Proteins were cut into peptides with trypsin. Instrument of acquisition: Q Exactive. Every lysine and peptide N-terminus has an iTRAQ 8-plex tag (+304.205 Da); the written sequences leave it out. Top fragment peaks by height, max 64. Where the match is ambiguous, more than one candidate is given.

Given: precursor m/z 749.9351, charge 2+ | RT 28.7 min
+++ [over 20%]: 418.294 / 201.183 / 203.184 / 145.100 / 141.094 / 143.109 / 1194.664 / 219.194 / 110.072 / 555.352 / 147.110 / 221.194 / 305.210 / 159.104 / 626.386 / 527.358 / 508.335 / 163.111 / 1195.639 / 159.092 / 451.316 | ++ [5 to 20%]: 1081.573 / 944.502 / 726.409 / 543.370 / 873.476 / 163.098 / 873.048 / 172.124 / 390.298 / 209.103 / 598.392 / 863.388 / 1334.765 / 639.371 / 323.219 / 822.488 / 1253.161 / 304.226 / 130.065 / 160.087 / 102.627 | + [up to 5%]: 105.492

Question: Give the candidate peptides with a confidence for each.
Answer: LHAFSMGK
Reliability: 99%

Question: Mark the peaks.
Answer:
110.072: immonium H
305.210: intact tag
390.298: a1
418.294: b1
451.316: y1
508.335: y2
527.358: a2
555.352: b2
598.392: a3
626.386: b3
639.371: y3
726.409: y4
873.476: y5
944.502: y6
1081.573: y7

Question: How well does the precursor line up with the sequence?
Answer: Using the theoretical m/z of 749.9366, one obtains an error of -2.1 ppm.

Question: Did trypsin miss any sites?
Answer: Count: 0.

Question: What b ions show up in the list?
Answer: b1, b2 and b3.

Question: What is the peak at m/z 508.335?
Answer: m/z 508.335: y2, the last 2 residues (GK), charge 1+.